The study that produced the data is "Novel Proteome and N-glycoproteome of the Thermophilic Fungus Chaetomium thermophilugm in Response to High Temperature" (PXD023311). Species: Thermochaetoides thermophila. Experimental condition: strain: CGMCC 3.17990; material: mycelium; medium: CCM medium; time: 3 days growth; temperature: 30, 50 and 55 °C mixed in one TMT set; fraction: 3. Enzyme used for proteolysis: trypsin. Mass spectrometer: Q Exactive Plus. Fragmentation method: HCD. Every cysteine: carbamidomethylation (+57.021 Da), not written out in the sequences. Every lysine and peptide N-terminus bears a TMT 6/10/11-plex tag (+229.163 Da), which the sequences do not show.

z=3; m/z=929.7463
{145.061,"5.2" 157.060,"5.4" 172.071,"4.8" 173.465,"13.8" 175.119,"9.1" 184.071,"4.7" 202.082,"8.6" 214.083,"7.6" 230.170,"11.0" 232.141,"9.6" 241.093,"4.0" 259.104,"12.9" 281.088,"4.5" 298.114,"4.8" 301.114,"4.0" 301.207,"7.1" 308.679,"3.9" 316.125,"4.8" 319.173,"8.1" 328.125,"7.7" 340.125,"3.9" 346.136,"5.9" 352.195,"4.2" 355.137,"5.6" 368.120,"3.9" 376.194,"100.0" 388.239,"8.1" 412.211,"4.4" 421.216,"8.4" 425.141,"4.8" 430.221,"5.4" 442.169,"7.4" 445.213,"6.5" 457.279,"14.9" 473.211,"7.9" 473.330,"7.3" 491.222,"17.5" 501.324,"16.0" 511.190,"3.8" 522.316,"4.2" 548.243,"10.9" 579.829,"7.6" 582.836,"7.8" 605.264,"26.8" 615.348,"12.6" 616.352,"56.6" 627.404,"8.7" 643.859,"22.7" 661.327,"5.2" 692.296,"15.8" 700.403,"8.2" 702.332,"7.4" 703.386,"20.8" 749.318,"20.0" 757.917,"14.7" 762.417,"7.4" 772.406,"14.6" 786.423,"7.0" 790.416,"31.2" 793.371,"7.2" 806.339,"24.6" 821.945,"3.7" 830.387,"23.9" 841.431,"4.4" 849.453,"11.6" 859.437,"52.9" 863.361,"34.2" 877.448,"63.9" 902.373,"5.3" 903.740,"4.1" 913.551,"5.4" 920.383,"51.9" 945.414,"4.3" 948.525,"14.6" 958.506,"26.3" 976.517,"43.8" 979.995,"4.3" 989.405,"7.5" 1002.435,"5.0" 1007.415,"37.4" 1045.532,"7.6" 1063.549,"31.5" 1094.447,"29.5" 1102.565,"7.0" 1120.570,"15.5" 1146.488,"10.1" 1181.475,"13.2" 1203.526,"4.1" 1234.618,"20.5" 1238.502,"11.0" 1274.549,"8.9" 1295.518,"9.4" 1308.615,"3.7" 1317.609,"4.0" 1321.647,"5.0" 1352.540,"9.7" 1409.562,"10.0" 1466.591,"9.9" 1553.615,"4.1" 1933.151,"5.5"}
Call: ASIDSSSVSGNSGGGGGSSSGGGGSGGN(+0.98)GSGR (0.99)
Modified residues: deamidation on N28; Calculated monoisotopic mass: 2786.2138 Da; Intensity explained: 75%; Bond coverage: 31 of 31; Protein match: DUF2415 domain-containing protein (CTHT_0033750, G0S5V4); Residues: 432-463; Protein's organism: Chaetomium thermophilum; Precursor neutral mass: 2786.217 Da; Order not fixed by the main ion series: none
What each peak is:
376.19	y4
877.45	b7
616.35	b4
859.44	b7-H2O
920.38	y12
976.52	b8
1007.42	y13
863.36	y11
1063.55	b9
790.42	b6
1094.45	y14
605.26	y7
958.51	b8-H2O
806.34	y10
703.39	b5
1234.62	b11
749.32	y9
491.22	y5
501.32	b3
692.30	y8
1120.57	b10
948.53	a8
772.41	b6-H2O
1181.48	y15
259.10	int(SGN)
849.45	a7
230.17	whole tag
1238.50	y16
548.24	y6
1409.56	y19
1466.59	y20
1352.54	y18
232.14	y2
1295.52	y17
175.12	y1
202.08	int(NS)
388.24	b2
319.17	y3
473.21	y5-H2O
1045.53	b9-H2O
989.41	y13-H2O
762.42	a6
473.33	a3
301.21	b1
1102.57	b10-H2O
346.14	int(SGNS)
902.37	y12-H2O
145.06	int(SG)
1321.65	b12
316.13	int(GNSG)
172.07	int(GN)
184.07	int(NS-H2O)
1553.62	y21
241.09	int(SGN-H2O)